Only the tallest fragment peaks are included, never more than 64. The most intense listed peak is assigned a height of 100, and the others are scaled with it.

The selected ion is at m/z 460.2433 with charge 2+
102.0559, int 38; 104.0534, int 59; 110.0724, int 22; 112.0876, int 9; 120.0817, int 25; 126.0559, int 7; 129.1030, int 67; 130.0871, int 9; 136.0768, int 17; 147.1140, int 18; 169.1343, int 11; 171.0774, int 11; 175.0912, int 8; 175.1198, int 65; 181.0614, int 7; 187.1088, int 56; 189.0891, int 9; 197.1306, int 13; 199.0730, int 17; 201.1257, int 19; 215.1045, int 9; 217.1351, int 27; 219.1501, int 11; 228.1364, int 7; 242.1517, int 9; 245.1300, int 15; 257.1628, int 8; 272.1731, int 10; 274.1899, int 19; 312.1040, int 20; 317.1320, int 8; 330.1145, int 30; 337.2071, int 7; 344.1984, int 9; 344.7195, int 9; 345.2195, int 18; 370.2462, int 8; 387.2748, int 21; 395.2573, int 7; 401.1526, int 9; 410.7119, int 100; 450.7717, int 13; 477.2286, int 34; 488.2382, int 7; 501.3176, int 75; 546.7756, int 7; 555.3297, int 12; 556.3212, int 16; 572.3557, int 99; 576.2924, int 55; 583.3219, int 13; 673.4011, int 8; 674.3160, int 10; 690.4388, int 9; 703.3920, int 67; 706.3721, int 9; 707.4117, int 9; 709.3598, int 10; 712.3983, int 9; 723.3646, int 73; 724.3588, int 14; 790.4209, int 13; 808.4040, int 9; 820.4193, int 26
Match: ESMANLVR
Assignment confidence: strong
Theoretical neutral mass: 918.4593 Da | Error: +13.8 ppm | Matched intensity: 39% | Backbone bonds with an ion: 7 of 7 | From protein: Glycosyltransferase family 36 (DEACI_2088, A0A8S0WYD3) | Location: 1543-1550 | Species: Acididesulfobacillus acetoxydans | Observed mass: 918.472 Da | Order not shown by the fragments: none
Peak assignments: a1 at 102.0559, imm. M at 104.0534, imm. R-NH3 at 112.0876, y1 at 175.1198, a2 at 189.0891, b2-H2O at 199.0730, y2-NH3 at 257.1628, y2 at 274.1899, MAN internal at 317.1320, b3-H2O at 330.1145, y3-NH3 at 370.2462, y3 at 387.2748, b4-H2O at 401.1526, y4 at 501.3176, y5-NH3 at 555.3297, y5 at 572.3557, y6 at 703.3920, y7 at 790.4209

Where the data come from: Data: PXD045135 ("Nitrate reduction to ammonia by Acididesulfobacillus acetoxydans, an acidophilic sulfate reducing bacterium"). The sample analysed here came from Acididesulfobacillus acetoxydans. Sample conditions: strain: DSM 29876; material: cells; medium: anoxic basal medium with glycerol and yeast extract; time: mid-exponential phase; treatment: nitrate as electron acceptor (20 mM nitrate). The proteins had been digested by trypsin. These are HCD spectra acquired on Orbitrap Exploris 480.